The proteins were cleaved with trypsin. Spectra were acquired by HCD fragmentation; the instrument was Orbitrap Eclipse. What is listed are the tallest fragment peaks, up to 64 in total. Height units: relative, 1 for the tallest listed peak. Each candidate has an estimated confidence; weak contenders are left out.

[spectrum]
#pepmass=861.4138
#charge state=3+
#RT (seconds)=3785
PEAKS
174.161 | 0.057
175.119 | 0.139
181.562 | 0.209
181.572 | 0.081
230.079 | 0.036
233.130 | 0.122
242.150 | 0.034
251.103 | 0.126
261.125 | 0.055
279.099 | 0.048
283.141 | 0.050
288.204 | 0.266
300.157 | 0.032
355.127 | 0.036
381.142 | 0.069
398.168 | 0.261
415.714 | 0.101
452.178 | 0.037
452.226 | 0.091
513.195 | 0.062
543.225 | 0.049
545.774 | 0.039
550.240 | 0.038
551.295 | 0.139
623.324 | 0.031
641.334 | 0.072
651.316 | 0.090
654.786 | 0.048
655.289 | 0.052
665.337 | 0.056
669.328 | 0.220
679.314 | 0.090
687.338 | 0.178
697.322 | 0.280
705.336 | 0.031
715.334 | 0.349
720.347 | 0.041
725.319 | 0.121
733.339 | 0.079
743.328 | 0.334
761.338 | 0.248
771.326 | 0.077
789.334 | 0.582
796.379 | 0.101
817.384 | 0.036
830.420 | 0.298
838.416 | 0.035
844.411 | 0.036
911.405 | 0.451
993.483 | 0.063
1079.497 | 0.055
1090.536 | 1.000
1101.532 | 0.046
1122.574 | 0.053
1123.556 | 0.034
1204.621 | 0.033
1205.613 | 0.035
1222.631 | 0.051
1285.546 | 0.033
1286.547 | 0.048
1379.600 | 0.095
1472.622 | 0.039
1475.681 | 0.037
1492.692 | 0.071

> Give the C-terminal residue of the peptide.
Arginine (R)

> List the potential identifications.
HSQVVNMDPANDALPYPC[+57.0215]AVDIR (99%)

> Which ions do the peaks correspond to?
y1 at 175.119, y2 at 288.204, y7 at 830.420, y7(2+) at 415.714, y8 at 993.483, y9 at 1090.536, y9(2+) at 545.774, b4 at 452.226, b5 at 551.295, b6 at 665.337, b7 at 796.379, b8 at 911.405, b10 at 1079.497, b12(2+) at 654.786, b13 at 1379.600, b14 at 1492.692, internal PAN at 283.141, internal DAL at 300.157, internal DPAN at 398.168, internal PC[+57.0215]AVD at 543.225, b12(2+) 13C at 655.289

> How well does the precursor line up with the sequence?
From the calculated m/z, 861.4091, an error of +5.5 ppm follows.

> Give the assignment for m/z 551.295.
The annotation at m/z 551.295 is b5, which stands for the first 5 residues (HSQVV), charge 1+.